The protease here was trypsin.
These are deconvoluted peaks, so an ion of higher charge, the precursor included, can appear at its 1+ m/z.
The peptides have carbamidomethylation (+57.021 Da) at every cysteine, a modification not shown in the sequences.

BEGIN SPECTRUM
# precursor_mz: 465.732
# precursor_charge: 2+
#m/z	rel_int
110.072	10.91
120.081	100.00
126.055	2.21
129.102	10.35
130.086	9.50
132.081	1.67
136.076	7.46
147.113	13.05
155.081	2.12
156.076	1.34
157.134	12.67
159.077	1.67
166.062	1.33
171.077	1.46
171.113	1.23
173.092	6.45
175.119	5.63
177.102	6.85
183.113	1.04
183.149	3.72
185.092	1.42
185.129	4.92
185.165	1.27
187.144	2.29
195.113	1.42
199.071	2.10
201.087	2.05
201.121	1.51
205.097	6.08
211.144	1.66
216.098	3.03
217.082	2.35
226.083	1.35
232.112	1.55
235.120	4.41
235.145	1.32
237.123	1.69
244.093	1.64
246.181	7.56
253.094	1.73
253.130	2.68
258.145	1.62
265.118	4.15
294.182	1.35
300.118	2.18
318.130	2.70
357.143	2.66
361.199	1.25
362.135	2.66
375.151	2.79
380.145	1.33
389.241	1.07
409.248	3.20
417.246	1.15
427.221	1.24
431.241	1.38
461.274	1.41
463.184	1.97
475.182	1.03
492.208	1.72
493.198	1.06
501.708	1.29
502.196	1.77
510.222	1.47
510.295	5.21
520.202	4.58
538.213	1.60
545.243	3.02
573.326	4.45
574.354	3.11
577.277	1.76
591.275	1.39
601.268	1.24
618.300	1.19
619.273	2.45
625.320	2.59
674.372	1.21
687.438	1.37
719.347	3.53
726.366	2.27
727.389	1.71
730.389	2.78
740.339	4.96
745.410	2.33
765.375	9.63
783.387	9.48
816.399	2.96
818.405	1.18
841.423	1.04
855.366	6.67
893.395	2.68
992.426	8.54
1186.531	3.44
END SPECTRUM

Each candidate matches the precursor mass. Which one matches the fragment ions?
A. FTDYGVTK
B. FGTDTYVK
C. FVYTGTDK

FGTDTYVK, listed as B.

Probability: 99%
Marked peaks:
147.113 y1
246.181 y2
409.248 y3
510.295 y4
625.320 y5
726.366 y6
783.387 y7
205.097 b2
129.102 y1-H2O
130.086 y1-NH3
765.375 y7-H2O
177.102 a2
159.077 internal GT
199.071 internal TD-H2O
217.082 internal TD
237.123 internal TY-CO
265.118 internal TY
300.118 internal TDT-H2O
318.130 internal TDT
362.135 internal DTY-H2O
375.151 internal GTDT
380.145 internal DTY
120.081 imm F
136.076 imm Y